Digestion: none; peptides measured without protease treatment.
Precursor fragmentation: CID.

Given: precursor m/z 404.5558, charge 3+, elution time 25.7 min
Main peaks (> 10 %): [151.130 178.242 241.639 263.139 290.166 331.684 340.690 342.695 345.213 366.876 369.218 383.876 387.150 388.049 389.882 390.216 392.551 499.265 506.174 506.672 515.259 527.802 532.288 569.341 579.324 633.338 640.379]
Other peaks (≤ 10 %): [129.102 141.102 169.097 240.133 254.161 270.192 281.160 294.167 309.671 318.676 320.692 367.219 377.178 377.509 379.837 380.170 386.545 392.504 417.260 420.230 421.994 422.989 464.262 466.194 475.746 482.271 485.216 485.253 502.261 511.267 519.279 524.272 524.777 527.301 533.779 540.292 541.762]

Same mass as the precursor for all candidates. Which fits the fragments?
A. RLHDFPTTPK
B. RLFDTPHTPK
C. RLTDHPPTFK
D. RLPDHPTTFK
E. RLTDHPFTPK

B. Per candidate, the matched b and y ions number 2 for A, 10 for B, 1 for C, 3 for D and 2 for E.

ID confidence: confident
Identified fragments: 345.213 = y3; 482.271 = y4; 241.639 = y4 2+; 579.324 = y5; 290.166 = y5 2+; 340.690 = y6 2+; 270.192 = b2; 417.260 = b3; 532.288 = b4; 633.338 = b5; 129.102 = y1-H2O; 464.262 = y4-H2O; 281.160 = y5-H2O 2+; 331.684 = y6-H2O 2+; 515.259 = b4-NH3; 475.746 = b8-H2O 2+; 524.272 = b9-H2O 2+; 524.777 = b9-H2O 2+ M+1